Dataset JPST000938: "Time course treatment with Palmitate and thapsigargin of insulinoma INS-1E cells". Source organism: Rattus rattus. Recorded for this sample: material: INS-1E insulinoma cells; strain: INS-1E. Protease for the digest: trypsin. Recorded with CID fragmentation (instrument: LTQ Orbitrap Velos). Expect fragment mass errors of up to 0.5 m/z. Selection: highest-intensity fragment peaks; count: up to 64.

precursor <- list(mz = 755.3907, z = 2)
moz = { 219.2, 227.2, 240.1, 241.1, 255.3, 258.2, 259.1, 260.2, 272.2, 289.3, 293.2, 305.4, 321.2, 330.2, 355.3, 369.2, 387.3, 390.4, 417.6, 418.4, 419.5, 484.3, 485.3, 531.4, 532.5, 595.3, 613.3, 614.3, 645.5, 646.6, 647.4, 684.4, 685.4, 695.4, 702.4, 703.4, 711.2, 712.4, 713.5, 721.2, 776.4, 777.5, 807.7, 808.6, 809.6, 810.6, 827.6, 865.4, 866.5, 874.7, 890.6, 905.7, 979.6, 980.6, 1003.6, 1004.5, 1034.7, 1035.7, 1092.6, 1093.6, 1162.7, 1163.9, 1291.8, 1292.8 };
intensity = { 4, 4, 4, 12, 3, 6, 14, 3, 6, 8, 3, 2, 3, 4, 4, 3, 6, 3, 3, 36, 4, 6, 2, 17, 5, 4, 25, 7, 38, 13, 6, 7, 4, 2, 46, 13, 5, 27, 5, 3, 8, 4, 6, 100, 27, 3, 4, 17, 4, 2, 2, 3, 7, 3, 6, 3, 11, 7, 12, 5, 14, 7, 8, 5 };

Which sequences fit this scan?
[iTRAQ8plex]-ILNYPEQEEA [0.99]

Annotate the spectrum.
mz,ion
219.2,y2
330.2,y3-H2O
390.4,a1
418.4,b1
419.5,b1 isotope
531.4,b2
532.5,b2 isotope
645.5,b3
646.6,b3 isotope
684.4,y6-H2O
702.4,y6
703.4,y6 isotope
808.6,b4
809.6,b4 isotope
865.4,y7
866.5,y7 isotope
905.7,b5
979.6,y8
980.6,y8 isotope
1034.7,b6
1035.7,b6 isotope
1092.6,y9
1093.6,y9 isotope
1162.7,b7
1163.9,b7 isotope
1291.8,b8
1292.8,b8 isotope

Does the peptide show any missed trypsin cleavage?
None present.